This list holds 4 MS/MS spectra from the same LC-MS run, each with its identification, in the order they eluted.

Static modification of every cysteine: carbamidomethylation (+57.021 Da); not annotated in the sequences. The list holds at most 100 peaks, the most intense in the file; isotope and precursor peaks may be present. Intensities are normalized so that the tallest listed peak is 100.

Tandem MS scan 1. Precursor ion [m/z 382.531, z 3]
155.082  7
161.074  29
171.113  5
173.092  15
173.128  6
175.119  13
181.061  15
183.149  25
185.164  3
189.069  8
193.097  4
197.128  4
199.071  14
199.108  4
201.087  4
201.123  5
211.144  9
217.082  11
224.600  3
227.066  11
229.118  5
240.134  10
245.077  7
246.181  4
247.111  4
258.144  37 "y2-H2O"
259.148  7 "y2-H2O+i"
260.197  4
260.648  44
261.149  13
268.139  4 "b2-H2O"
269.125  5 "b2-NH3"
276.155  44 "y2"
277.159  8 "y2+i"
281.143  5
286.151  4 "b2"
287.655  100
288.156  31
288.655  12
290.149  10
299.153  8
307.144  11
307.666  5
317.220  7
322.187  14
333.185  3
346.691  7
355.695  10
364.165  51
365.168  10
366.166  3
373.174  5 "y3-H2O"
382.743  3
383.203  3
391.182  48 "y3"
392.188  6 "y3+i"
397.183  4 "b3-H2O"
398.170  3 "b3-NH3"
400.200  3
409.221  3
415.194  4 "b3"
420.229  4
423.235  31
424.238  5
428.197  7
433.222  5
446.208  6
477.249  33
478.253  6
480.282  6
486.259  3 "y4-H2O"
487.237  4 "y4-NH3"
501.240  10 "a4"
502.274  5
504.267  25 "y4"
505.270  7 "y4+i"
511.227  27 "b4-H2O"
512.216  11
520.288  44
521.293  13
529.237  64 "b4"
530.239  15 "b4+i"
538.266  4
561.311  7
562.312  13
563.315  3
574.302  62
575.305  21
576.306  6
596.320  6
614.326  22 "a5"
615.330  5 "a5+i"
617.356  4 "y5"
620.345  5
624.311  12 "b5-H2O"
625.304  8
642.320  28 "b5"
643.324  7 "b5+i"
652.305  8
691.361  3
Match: ERENLIDEK (secure)

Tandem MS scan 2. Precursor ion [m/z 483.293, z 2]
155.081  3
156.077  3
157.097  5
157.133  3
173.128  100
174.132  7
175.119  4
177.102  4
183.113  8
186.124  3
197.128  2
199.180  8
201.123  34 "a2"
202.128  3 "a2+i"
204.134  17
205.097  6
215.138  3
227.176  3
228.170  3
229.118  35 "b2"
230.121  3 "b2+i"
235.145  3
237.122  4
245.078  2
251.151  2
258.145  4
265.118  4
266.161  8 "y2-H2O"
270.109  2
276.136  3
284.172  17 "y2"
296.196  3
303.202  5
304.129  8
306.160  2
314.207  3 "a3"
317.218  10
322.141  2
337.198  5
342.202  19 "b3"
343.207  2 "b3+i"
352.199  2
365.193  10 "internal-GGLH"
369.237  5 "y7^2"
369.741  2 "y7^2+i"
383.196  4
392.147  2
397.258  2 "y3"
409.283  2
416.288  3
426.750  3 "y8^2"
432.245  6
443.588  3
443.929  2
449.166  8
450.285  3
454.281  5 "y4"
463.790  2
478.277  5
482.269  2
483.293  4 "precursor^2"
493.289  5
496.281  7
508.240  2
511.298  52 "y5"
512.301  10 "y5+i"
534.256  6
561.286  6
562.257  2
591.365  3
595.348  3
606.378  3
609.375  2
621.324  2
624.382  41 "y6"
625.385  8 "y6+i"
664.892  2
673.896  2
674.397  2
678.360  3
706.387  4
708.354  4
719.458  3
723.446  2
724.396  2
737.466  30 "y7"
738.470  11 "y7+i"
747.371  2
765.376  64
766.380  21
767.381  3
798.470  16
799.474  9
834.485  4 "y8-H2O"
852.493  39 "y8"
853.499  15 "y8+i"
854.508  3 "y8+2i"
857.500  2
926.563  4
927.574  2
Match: IDLLGGLHK (secure)

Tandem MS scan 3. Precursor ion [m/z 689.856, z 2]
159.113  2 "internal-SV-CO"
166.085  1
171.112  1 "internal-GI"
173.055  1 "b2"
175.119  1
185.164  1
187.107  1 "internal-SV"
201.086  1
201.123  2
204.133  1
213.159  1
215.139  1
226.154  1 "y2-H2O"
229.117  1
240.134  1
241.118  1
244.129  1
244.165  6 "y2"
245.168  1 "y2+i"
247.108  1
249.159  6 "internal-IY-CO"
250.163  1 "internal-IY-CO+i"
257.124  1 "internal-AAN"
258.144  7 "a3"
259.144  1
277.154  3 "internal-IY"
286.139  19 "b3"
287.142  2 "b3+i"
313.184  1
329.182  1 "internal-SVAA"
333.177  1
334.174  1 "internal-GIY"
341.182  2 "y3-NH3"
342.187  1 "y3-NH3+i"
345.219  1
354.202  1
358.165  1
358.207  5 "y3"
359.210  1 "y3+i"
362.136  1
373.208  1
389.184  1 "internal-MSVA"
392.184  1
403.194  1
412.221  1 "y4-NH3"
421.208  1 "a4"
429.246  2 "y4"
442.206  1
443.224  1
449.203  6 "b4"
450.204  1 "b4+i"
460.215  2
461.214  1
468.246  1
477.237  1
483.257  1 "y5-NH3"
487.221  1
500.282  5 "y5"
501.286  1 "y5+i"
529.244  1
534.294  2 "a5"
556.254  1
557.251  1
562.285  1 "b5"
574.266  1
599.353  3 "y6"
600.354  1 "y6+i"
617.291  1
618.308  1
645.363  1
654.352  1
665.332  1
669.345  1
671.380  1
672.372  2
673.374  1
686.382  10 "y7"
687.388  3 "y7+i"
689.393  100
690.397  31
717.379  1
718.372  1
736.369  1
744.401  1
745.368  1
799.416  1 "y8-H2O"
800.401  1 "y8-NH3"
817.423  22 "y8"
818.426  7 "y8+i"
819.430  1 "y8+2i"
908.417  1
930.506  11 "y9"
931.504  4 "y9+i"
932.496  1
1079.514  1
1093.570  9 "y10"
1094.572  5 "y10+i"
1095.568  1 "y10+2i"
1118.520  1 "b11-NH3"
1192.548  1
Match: DGIYIMSVAANPK (secure)

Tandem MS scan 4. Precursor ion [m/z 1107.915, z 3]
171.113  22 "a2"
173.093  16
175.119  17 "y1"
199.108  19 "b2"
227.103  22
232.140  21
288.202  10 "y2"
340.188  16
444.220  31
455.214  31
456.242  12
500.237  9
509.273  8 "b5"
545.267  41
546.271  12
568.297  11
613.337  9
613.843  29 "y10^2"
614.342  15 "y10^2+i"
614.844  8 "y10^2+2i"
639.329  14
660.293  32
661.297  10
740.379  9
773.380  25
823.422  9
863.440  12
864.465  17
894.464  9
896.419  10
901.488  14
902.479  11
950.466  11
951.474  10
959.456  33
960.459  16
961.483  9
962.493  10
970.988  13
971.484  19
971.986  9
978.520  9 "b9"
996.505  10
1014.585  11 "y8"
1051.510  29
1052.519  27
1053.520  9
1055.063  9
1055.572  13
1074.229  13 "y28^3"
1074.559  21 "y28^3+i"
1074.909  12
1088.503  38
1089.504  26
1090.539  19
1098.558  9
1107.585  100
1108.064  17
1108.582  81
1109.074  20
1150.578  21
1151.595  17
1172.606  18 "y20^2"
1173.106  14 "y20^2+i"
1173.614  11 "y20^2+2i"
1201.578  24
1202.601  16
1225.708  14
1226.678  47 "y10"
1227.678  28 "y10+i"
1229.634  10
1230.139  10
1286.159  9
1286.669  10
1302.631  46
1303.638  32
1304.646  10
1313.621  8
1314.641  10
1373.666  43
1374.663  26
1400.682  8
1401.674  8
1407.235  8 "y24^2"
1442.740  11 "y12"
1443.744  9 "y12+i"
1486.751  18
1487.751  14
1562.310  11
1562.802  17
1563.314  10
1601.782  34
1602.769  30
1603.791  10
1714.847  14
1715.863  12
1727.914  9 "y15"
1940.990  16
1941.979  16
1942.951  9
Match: TPPNVEILNPDQYIATITDPN[Deamidated]KELNIEIR (probable) / TPPNVEILNPDQYIATITDPNKELN[Deamidated]IEIR (outside chance)
Positional isomers that this scan does not fully resolve.

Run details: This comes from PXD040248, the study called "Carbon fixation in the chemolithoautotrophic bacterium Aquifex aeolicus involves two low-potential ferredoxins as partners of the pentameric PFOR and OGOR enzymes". The biological material was derived from Aquifex aeolicus. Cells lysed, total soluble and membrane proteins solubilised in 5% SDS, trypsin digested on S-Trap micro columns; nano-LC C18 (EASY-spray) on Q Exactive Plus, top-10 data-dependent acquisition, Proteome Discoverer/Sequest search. Experimental condition: strain: VF5; material: cells; medium: SME mineral medium with thiosulfate under H2/CO2; time: late exponential phase; extract: total protein extract (5% SDS), S-Trap digestion. Protease: trypsin. Fragmentation: HCD.